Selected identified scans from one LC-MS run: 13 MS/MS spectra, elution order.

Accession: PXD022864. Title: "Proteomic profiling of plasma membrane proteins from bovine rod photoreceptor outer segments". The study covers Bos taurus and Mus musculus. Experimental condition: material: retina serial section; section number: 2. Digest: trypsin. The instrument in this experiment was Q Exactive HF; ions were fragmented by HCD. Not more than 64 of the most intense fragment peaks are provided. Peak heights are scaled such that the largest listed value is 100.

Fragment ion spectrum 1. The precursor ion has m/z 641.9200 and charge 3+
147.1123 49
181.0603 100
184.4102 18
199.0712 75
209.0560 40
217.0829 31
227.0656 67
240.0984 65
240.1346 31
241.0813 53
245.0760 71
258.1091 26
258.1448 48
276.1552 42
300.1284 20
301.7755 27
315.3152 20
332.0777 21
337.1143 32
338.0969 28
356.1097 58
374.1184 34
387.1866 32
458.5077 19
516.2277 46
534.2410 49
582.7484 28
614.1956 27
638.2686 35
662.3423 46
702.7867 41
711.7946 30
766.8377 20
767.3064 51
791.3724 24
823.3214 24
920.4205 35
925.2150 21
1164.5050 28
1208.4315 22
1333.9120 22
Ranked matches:
1. EDEQEEDEEEKEEEK (99%)
Explained intensity: 62% | Backbone bonds with an ion: 10 of 14 | Residues the ladder does not order: E1-D2, D7-E8
Explained peaks:
b2 245.0760
b2-H2O 227.0656
int EQ-H2O 240.0984
b3-H2O 356.1097
y12-NH3++ 767.3064
y1 147.1123
y4 534.2410
y2-H2O 258.1448
y4-H2O 516.2277
y5 662.3423
y2 276.1552
y11-H2O++ 702.7867
y10-H2O++ 638.2686
y7 920.4205
b3 374.1184
y3-H2O 387.1866
a2 217.0829
y11++ 711.7946
y9++ 582.7484
y9 1164.5050
b5-NH3 614.1956
int EQ 258.1091
y6 791.3724

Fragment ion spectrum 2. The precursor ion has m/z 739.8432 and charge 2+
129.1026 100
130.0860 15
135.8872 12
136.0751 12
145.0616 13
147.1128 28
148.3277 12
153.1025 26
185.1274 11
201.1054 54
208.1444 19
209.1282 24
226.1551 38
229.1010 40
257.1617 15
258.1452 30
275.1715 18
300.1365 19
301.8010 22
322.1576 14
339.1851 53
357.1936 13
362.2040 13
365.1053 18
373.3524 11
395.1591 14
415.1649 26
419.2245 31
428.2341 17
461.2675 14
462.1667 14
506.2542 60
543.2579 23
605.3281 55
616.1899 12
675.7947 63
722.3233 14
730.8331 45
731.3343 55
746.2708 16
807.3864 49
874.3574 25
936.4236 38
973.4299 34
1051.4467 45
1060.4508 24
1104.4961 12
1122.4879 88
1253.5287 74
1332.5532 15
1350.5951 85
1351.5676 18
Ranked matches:
1. KPMADESDVSGSQK (99%)
Explained intensity: 85% | Backbone bonds with an ion: 12 of 13 | Residues the ladder does not order: S7-D8
Explained peaks:
y1-H2O 129.1026
y11 1122.4879
y13 1350.5951
y12 1253.5287
y13++ 675.7947
y5 506.2542
y6 605.3281
p-NH3++ 731.3343
int PM-CO 201.1054
b3-H2O 339.1851
y8 807.3864
y10 1051.4467
p-H2O++ 730.8331
int PM 229.1010
b2 226.1551
y9 936.4236
b9 973.4299
y4 419.2245
y2-NH3 258.1452
y1 147.1128
int PMAD 415.1649
b8 874.3574
b2-NH3 209.1282
b10 1060.4508
b5 543.2579
b2-H2O 208.1444
int PMA 300.1365
y2 275.1715
b4 428.2341
y2-H2O 257.1617
y1-NH3 130.0860
b13 1332.5532
y3 362.2040
int SG 145.0616
b3 357.1936
y11-H2O 1104.4961

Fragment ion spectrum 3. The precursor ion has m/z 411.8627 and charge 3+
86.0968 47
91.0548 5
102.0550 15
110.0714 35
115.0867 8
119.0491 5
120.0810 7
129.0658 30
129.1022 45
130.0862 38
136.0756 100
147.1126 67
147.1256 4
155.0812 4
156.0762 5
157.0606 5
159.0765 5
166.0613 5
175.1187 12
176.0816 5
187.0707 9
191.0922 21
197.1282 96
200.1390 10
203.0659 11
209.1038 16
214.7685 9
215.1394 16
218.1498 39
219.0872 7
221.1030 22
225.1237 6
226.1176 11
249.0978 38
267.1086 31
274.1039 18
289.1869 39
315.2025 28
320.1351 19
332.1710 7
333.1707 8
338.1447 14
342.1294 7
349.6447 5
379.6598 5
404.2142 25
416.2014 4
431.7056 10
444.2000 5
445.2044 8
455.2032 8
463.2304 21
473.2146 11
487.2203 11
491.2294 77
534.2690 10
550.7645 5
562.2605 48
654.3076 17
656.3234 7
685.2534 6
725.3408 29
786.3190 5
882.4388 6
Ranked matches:
1. EIEHAYSDAAK (99%)
Explained intensity: 67% | Backbone bonds with an ion: 7 of 10 | Residues the ladder does not order: E1-E3, Y6-S7
Explained peaks:
imm Y 136.0756
b4-H2O 491.2294
y1 147.1126
b5-H2O 562.2605
imm L/I 86.0968
y1-H2O 129.1022
y3 289.1869
y2 218.1498
y1-NH3 130.0862
int EH-H2O 249.0978
imm H 110.0714
int EH 267.1086
y7 725.3408
y4 404.2142
int EHA-H2O 320.1351
int SDA 274.1039
y6 654.3076
int HA 209.1038
a2 215.1394
a1 102.0550
int EHA 338.1447
int SD 203.0659
y9-H2O++ 487.2203
y8++ 431.7056
y2-H2O 200.1390
int DA 187.0707
b2-H2O 225.1237
int DA-CO 159.0765

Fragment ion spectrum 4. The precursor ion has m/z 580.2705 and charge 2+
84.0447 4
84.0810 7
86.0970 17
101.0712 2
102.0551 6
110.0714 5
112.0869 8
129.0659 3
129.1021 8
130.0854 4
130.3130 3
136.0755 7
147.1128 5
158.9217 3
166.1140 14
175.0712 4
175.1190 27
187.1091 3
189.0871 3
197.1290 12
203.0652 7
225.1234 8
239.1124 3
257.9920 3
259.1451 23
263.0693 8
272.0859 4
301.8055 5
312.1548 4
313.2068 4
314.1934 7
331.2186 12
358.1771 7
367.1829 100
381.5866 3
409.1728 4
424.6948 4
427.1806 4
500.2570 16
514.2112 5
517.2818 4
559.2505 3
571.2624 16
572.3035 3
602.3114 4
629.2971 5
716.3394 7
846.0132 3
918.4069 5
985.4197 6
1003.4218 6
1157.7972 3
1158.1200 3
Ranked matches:
1. [Gln->pyro-Glu]-QLSDSEGERR (99%)
Explained intensity: 66% | Backbone bonds with an ion: 7 of 9 | Residues the ladder does not order: Q1-L2, G7-E8
Explained peaks:
y6++ 367.1829
y1 175.1190
imm L/I 86.0970
y4-NH3 500.2570
p-H2O++ 571.2624
y2 331.2186
a2 197.1290
imm R-NH3 112.0869
b2 225.1234
int SD 203.0652
y6-H2O++ 358.1771
y2-NH3 314.1934
imm E 102.0551
b9 985.4197
b5 514.2112
y5-NH3 629.2971
y7++ 424.6948
b3 312.1548
y2-H2O 313.2068
b4-H2O 409.1728
int SD-CO 175.0712
y4 517.2818
b4 427.1806
a1 84.0447
imm Q 101.0712

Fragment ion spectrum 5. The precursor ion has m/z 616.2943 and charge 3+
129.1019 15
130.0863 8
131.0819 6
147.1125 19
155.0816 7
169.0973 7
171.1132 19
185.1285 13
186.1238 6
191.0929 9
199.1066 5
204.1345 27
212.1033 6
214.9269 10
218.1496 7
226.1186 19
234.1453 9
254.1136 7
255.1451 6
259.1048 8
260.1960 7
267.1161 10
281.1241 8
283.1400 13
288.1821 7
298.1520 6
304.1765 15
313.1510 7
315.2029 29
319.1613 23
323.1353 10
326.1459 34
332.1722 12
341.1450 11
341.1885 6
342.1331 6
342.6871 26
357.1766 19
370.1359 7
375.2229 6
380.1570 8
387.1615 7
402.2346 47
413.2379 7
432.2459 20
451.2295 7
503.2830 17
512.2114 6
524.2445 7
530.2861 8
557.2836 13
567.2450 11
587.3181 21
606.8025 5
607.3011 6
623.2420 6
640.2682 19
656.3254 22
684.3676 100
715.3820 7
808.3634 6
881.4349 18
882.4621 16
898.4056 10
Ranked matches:
1. [Gln->pyro-Glu]-QAASGNQPGGNPTPGGAPASK (99%)
Explained intensity: 51% | Backbone bonds with an ion: 10 of 20 | Residues the ladder does not order: Q1-A3, G5-N6, P8-N11, P12-T13, G15-A17, P18-A19
Explained peaks:
y8 684.3676
y4 402.2346
int PGGN 326.1459
y8++ 342.6871
y7 587.3181
b7 640.2682
a3 226.1186
y1 147.1125
y10 882.4621
y1-H2O 129.1019
int QPG 283.1400
b4 341.1450
b4-H2O 323.1353
y2 234.1453
int SGN 259.1048
b5-H2O 380.1570
y1-NH3 130.0863
b3 254.1136
int PGGAPA 451.2295
a2 155.0816
int PGGNPT 524.2445
a4 313.1510
int SGNQ 387.1615
int PGG 212.1033
b6 512.2114
b7-NH3 623.2420

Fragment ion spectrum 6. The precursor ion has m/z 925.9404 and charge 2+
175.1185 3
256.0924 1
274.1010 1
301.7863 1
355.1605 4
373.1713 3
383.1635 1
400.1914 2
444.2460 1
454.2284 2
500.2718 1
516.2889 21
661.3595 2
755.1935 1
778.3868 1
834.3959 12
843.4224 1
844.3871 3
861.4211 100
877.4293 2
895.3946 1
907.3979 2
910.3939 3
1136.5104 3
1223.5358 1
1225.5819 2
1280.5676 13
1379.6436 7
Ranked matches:
1. VDGTVVGSGSDTDLQSTGR (90%)
Explained intensity: 22% | Backbone bonds with an ion: 8 of 18 | Residues the ladder does not order: V1-T4, G9-D11, T12-D13, L14-G18
Explained peaks:
y13 1280.5676
y14 1379.6436
b4-H2O 355.1605
y1 175.1185
b4 373.1713
y11 1136.5104
y6 661.3595
b5-H2O 454.2284
y8 877.4293
y12 1223.5358
int DGT 274.1010
int DGT-H2O 256.0924

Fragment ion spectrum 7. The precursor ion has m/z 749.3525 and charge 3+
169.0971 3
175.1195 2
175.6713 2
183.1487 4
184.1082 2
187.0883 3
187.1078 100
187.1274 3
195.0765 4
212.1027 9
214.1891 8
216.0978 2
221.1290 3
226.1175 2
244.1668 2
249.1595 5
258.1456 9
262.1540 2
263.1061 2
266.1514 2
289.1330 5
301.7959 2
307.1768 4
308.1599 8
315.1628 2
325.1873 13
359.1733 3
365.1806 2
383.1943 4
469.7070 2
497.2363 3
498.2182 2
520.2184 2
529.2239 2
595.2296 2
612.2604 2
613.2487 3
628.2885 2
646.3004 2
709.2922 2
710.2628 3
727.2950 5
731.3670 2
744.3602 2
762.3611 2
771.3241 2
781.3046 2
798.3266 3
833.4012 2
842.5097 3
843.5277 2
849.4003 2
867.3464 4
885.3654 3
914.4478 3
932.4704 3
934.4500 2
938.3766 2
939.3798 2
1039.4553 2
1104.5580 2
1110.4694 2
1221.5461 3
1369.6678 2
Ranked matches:
1. NPLGDDDASATASKTETSQVAPA (90%)
Explained intensity: 67% | Backbone bonds with an ion: 9 of 22 | Residues the ladder does not order: N1-P2, G4-D5, A10-V20, P22-A23
Explained peaks:
y2 187.1078
b3 325.1873
y3 258.1456
b2 212.1027
b3-NH3 308.1599
b7 727.2950
int PLGD 383.1943
b2-NH3 195.0765
b9-H2O 867.3464
b3-H2O 307.1768
b8 798.3266
y2-H2O 169.0971
b9 885.3654
int PLGDDD 613.2487
b7-NH3 710.2628
b5 497.2363
b12-H2O 1110.4694
b4-NH3 365.1806
b6 612.2604
a2 184.1082
b10-NH3 939.3798
int SQ 216.0978
b8-NH3 781.3046
b6-NH3 595.2296
int PLGDD 498.2182
b10-H2O 938.3766

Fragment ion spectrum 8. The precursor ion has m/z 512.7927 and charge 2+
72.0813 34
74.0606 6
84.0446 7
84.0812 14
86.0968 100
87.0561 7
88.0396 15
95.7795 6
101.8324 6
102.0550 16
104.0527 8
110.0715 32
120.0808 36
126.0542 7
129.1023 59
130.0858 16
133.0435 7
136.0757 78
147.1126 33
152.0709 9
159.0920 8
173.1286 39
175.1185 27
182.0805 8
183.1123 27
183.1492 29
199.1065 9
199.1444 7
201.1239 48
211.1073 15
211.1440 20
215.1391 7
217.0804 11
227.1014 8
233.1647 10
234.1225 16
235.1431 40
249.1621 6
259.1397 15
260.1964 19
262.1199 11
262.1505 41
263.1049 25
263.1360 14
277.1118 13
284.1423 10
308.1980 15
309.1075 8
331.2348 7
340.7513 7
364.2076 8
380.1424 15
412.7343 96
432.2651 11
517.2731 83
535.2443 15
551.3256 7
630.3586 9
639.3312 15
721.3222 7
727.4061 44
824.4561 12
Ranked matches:
1. SLPPIPSASR (99%)
Explained intensity: 46% | Backbone bonds with an ion: 6 of 9 | Residues the ladder does not order: S1-L2, P6-A8
Explained peaks:
imm L/I 86.0968
y8++ 412.7343
y5 517.2731
b2 201.1239
y7 727.4061
y2 262.1505
a2 173.1286
int LP-CO 183.1492
b2-H2O 183.1123
y1 175.1185
int LP 211.1440
int LPP 308.1980
y5++ 259.1397
y8 824.4561
y6 630.3586
y7++ 364.2076

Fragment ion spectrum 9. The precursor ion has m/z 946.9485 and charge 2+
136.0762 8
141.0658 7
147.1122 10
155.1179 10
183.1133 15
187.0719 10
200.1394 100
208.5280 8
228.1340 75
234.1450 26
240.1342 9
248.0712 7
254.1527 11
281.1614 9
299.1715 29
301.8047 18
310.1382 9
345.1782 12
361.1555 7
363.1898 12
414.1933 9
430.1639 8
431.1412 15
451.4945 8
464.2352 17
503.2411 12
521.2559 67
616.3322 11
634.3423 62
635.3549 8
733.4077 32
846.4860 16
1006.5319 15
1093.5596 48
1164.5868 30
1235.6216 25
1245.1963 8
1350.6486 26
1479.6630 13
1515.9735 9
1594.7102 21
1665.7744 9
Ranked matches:
1. NLADEDAASC[Carbamidomethyl]LVLGTESK (99%)
Explained intensity: 83% | Backbone bonds with an ion: 16 of 17 | Residues the ladder does not order: N1-L2
Explained peaks:
a2 200.1394
b2 228.1340
y5 521.2559
y6 634.3423
y10 1093.5596
y7 733.4077
y11 1164.5868
b3 299.1715
y2 234.1450
y13 1350.6486
y12 1235.6216
y15 1594.7102
y4 464.2352
y8 846.4860
y9 1006.5319
int ADED 431.1412
y3 363.1898
y3-H2O 345.1782
y5-H2O 503.2411
y6-H2O 616.3322
int AD 187.0719
y1 147.1122
y16 1665.7744
b3-H2O 281.1614
b4 414.1933
int SC[Carbamidomethyl]L 361.1555
int SC[Carbamidomethyl] 248.0712

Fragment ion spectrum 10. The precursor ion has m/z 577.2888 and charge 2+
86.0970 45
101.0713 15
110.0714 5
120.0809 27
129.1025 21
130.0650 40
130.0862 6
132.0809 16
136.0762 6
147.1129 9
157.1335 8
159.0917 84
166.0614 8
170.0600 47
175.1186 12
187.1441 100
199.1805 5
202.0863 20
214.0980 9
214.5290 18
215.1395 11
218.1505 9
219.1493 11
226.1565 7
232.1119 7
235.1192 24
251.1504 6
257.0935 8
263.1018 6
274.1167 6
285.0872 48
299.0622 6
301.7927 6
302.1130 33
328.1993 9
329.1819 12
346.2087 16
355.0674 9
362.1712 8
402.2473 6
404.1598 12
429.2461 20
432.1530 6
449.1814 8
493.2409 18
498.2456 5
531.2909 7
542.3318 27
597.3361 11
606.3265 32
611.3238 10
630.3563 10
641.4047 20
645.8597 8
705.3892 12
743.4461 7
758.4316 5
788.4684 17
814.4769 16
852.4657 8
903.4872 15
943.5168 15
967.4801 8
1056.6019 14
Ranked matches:
1. WDFVIM[Oxidation]QAK (99%)
Explained intensity: 44% | Backbone bonds with an ion: 8 of 8 | Residues the ladder does not order: none
Explained peaks:
imm W 159.0917
imm L/I 86.0970
b2 302.1130
y5 606.3265
imm F 120.0809
y5-CH4SO 542.3318
y1-H2O 129.1025
y4-CH4SO 429.2461
y4 493.2409
y7-CH4SO 788.4684
y3 346.2087
imm Q 101.0713
y8-CH4SO 903.4872
y6 705.3892
y3-NH3 329.1819
y2 218.1505
y3-H2O 328.1993
y1 147.1129
y7 852.4657
b3 449.1814
int DFV 362.1712
y8 967.4801
y1-NH3 130.0862
a2 274.1167

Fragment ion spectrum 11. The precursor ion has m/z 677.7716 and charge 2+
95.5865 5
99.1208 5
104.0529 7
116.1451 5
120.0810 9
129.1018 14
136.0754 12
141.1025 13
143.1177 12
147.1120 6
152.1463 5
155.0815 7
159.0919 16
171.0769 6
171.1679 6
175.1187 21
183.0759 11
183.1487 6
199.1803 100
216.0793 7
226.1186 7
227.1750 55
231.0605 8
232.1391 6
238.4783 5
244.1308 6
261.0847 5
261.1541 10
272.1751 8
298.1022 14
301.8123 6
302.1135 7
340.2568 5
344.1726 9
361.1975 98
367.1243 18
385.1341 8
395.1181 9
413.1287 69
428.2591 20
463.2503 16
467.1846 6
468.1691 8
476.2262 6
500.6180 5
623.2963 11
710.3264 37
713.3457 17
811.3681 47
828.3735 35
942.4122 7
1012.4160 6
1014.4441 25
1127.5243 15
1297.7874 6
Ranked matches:
1. [Gln->pyro-Glu]-QADDMTSFDWR (99%)
Explained intensity: 45% | Backbone bonds with an ion: 9 of 10 | Residues the ladder does not order: Q1-A2
Explained peaks:
y2 361.1975
b4 413.1287
y6 811.3681
y5 710.3264
y1 175.1187
imm W 159.0919
b3 298.1022
b2 183.0759
y4 623.2963
y2-NH3 344.1726
imm F 120.0810
b4-H2O 395.1181
int DD 231.0605
a4 385.1341
imm M 104.0529
int DW 302.1135
y7 942.4122
a2 155.0815
y3 476.2262
Looks chimeric with: LIIWDSYTTNK, 2+, precursor 677.36. Ions: y1 147.1120, b2 227.1750, y2 261.1541, b3 340.2568, y4 463.2503, y6 713.3457, y7 828.3735, y8 1014.4441

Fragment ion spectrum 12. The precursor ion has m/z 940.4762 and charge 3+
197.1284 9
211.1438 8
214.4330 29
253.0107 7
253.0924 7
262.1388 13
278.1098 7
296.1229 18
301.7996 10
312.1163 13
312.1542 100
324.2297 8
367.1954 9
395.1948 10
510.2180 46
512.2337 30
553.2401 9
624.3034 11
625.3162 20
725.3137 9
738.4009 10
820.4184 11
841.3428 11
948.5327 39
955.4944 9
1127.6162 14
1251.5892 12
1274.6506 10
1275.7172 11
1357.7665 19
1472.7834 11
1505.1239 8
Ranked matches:
1. [Gln->pyro-Glu]-QSPVDIDTATAQHDPALQPLLISYDK (90%)
Explained intensity: 69% | Backbone bonds with an ion: 11 of 25 | Residues the ladder does not order: Q1-P3, I6-A9, T10-H13, P15-Q18, P19-L20, S23-Y24, D25-K26
Explained peaks:
int PVD 312.1542
b5 510.2180
y8 948.5327
y4 512.2337
y5 625.3162
y12 1357.7665
b3 296.1229
y2 262.1388
y13 1472.7834
b4 395.1948
y6 738.4009
a4 367.1954
y17++ 955.4944
int PV 197.1284
int PL 211.1438
int PLL 324.2297
int HD 253.0924
b3-H2O 278.1098

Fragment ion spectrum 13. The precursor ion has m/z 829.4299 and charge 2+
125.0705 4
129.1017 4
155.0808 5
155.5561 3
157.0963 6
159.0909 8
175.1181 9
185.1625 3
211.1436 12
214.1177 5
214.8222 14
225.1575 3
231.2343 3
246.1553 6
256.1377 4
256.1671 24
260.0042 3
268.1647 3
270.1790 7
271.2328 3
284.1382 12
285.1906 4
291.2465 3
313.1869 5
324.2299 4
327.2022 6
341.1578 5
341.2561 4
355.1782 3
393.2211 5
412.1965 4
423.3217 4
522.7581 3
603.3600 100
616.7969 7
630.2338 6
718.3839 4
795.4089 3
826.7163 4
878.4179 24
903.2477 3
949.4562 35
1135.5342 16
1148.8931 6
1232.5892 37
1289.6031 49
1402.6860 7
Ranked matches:
1. VGVLGPWAC[Carbamidomethyl]DPIFAR (99%)
Explained intensity: 82% | Backbone bonds with an ion: 12 of 14 | Residues the ladder does not order: V1-G2, P11-I12
Explained peaks:
y5 603.3600
y11 1289.6031
y10 1232.5892
y8 949.4562
y7 878.4179
b3 256.1671
y9 1135.5342
int PW 284.1382
int PI 211.1436
y1 175.1181
imm W 159.0909
y12 1402.6860
y10++ 616.7969
int GVL 270.1790
int GVLG 327.2022
y2 246.1553
b2 157.0963
int PWAC[Carbamidomethyl]D 630.2338
y3 393.2211
int GPW 341.1578
int GP 155.0808
y6 718.3839
int GPWA 412.1965
a2 129.1017
int PWA 355.1782
int LGP 268.1647